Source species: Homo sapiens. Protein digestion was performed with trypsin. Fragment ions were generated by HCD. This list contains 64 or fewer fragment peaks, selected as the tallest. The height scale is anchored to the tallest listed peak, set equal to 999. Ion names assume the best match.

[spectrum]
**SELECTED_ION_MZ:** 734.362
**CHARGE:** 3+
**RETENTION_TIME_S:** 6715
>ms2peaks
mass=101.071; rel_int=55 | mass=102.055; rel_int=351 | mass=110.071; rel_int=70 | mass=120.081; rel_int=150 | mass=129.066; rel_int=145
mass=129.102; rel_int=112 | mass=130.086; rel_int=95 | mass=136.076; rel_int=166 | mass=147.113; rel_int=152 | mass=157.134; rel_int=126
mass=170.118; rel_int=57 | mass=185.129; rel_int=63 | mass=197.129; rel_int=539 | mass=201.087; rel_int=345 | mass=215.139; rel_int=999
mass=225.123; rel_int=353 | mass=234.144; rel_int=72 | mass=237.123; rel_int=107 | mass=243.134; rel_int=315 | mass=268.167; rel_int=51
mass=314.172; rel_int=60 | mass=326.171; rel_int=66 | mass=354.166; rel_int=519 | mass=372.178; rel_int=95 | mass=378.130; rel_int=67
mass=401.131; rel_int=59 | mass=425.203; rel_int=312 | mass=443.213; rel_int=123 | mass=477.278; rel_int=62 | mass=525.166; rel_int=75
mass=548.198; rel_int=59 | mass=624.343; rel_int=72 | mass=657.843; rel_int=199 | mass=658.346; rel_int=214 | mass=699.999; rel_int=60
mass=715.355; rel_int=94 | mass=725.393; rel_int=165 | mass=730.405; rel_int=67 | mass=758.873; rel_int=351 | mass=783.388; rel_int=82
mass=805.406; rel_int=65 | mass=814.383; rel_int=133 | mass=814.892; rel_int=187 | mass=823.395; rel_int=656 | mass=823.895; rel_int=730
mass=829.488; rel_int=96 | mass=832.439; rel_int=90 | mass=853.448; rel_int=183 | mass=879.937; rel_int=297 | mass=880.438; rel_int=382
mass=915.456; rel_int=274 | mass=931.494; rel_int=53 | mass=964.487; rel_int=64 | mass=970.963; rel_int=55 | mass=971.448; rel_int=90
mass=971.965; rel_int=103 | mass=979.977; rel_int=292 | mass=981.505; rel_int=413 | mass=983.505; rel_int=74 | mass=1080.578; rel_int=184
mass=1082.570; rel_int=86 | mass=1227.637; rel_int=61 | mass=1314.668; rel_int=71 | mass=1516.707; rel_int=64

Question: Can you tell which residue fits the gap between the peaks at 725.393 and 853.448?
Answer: Delta = 128.055; match: glutamine (Q) (residue mass 128.059).

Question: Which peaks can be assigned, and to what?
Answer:
* 147.113 = y1 +K
* 234.144 = y2 +S
* 477.278 = y4 +RS
* 624.343 = y5 +F
* 725.393 = y6 +T
* 853.448 = y7 +Q
* 981.505 = y8 +Q
* 1080.578 = y9 +V
* 1227.637 = y10 +F
* 1314.668 = y11 +S
* 657.843 = y11²⁺
* 715.355 = y12²⁺ +D
* 758.873 = y13²⁺ +S
* 823.395 = y14²⁺ +E
* 879.937 = y15²⁺ +I
* 915.456 = y16²⁺ +A
* 979.977 = y17²⁺ +E
* 243.134 = b2 +EI
* 372.178 = b3 +E
* 443.213 = b4 +A
* 129.102 = y1-H2O
* 130.086 = y1-NH3
* 964.487 = y8-NH3
* 814.383 = y14-H2O²⁺
* 970.963 = y17-H2O²⁺
* 225.123 = b2-H2O
* 354.166 = b3-H2O
* 425.203 = b4-H2O
* 102.055 = a1
* 215.139 = a2
* 157.134 = AI-CO internal
* 185.129 = AI internal
* 201.087 = EA internal
* 314.172 = IEA internal
* 101.071 = imm. Q
* 120.081 = imm. F
* 658.346 = y11²⁺ M+1
* 814.892 = y14-H2O²⁺ M+1
* 823.895 = y14²⁺ M+1
* 880.438 = y15²⁺ M+1

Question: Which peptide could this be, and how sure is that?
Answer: EIEAIESDSFVQQTFRSSK
Estimated confidence: 99%

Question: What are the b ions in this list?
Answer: b2, b3 and b4.

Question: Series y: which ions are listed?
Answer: y1, y2, y4, y5, y6, y7, y8, y9, y10, y11, y12, y13, y14, y15, y16 and y17.

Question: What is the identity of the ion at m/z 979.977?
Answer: What appears at m/z 979.977 is y17²⁺, namely the last 17 residues (EAIESDSFVQQTFRSSK), charge 2+.

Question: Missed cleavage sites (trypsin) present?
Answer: No cut occurred after R16, so the count is 1.